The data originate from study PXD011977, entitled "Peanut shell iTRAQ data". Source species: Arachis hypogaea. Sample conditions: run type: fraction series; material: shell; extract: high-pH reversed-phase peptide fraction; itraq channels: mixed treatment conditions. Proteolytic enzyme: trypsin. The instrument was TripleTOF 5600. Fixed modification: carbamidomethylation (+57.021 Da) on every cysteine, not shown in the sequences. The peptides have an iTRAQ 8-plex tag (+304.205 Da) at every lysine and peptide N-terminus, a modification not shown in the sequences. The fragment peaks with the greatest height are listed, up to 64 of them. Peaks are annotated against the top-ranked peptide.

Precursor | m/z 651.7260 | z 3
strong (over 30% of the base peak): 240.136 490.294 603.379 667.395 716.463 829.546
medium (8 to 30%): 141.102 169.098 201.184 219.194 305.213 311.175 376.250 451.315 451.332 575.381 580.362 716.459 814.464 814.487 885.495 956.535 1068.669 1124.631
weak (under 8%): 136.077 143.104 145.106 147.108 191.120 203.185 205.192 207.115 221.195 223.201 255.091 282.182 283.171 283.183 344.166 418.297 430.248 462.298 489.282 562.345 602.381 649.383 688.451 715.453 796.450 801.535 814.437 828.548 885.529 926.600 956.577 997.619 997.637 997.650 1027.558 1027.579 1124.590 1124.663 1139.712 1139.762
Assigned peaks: 603.379 b3, 829.546 b5, 490.294 b2, 667.395 y3, 240.136 PAA internal, 451.315 y1, 1124.631 y8, 169.098 PA internal, 580.362 y2, 814.464 y4, 575.381 a3, 885.495 y5, 376.250 b1, 141.102 PA-CO internal, 716.459 b4, 1068.669 b8, 305.213 intact tag, 956.535 y6, 997.637 b7, 926.600 b6, 1139.712 b9, 562.345 y2-H2O, 462.298 a2, 649.383 y3-H2O, 282.182 LPA internal, 1027.579 y7, 796.450 y4-H2O
Proposed sequence: ANIILPAAAFSEK, near certain, 99%
Modifications: only the fixed ones; Theoretical neutral mass: 1952.1556 Da; Precursor error: +0.3 ppm; Intensity explained: 69%; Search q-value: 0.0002